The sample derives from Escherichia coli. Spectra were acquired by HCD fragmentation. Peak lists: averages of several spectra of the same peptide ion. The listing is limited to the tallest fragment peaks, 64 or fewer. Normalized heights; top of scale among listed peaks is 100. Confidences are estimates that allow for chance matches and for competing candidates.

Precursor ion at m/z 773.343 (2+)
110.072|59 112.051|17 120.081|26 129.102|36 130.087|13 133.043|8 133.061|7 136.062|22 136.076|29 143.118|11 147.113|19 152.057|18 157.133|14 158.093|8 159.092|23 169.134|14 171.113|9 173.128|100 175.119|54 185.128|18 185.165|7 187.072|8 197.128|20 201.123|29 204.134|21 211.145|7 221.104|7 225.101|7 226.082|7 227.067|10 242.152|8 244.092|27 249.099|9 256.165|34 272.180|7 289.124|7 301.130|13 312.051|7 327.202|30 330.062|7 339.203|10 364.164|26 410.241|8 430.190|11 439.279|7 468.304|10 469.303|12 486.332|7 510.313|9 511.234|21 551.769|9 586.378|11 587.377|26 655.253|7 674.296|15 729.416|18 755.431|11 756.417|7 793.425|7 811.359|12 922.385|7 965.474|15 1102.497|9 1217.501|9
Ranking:
* SLQDYQHYFC[Carbamidomethyl]GK: 0.99
Elemental formula: C69H96N18O21S; Backbone bonds with an ion: 8 of 11; Order taken from the database: S1-L2, D4-Q6
Explained peaks:
110.072|59 [imm H] 112.051|17 [?] 120.081|26 [imm F] 129.102|36 [y1-H2O] 130.087|13 [y1-NH3] 133.043|8 [imm C(cam)] 133.061|7 [?] 136.062|22 [?] 136.076|29 [imm Y] 143.118|11 [?] 147.113|19 [y1] 152.057|18 [?] 157.133|14 [?] 158.093|8 [?] 159.092|23 [?] 169.134|14 [?] 171.113|9 [?] 173.128|100 [a2] 175.119|54 [?] 185.128|18 [?] 185.165|7 [?] 187.072|8 [?] 197.128|20 [?] 201.123|29 [b2] 204.134|21 [y2] 211.145|7 [?] 221.104|7 [?] 225.101|7 [?] 226.082|7 [?] 227.067|10 [?] 242.152|8 [?] 244.092|27 [?] 249.099|9 [?] 256.165|34 [?] 272.180|7 [?] 289.124|7 [?] 301.130|13 [?] 312.051|7 [?] 327.202|30 [?] 330.062|7 [?] 339.203|10 [?] 364.164|26 [y3] 410.241|8 [?] 430.190|11 [?] 439.279|7 [?] 468.304|10 [?] 469.303|12 [?] 486.332|7 [?] 510.313|9 [?] 511.234|21 [y4] 551.769|9 [?] 586.378|11 [?] 587.377|26 [?] 655.253|7 [?] 674.296|15 [y5] 729.416|18 [?] 755.431|11 [?] 756.417|7 [?] 793.425|7 [?] 811.359|12 [y6] 922.385|7 [y7-NH3] 965.474|15 [?] 1102.497|9 [?] 1217.501|9 [y9]